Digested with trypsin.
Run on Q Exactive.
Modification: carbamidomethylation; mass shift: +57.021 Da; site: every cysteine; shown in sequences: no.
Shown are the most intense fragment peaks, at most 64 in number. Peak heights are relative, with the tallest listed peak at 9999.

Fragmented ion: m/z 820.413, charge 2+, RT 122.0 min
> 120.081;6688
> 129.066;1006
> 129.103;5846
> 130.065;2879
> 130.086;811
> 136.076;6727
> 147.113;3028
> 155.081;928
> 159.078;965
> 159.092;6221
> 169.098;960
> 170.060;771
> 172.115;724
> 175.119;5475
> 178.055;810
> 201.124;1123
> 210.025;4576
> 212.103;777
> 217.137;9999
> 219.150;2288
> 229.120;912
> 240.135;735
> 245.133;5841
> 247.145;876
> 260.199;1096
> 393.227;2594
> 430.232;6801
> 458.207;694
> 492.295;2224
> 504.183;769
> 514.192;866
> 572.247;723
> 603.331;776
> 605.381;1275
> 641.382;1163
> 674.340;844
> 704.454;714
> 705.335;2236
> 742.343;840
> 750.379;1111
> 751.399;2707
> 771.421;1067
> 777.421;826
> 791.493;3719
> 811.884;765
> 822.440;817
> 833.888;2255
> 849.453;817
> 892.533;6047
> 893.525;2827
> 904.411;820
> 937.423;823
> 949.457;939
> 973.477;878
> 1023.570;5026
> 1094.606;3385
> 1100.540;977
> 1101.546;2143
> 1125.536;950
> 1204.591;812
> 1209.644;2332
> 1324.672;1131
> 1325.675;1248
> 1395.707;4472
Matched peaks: 120.081 (imm F); 175.119 (y1); 217.137 (a2); 219.150 (internal VF-CO); 245.133 (b2); 247.145 (internal VF); 393.227 (y3); 492.295 (y4); 605.381 (y5); 704.454 (y6); 791.493 (y7); 892.533 (y8); 1023.570 (y9); 1094.606 (y10); 1209.644 (y11); 1324.672 (y12); 1325.675 (y12 M+1); 1395.707 (y13)
Proposed sequence: MLADDAMTSVLVFAR (prob. 0.99)
PTMs: none; Share of listed intensity explained: 46%; Backbone bonds with an ion: 12 of 14; Order not shown by the fragments: M1-L2, F13-A14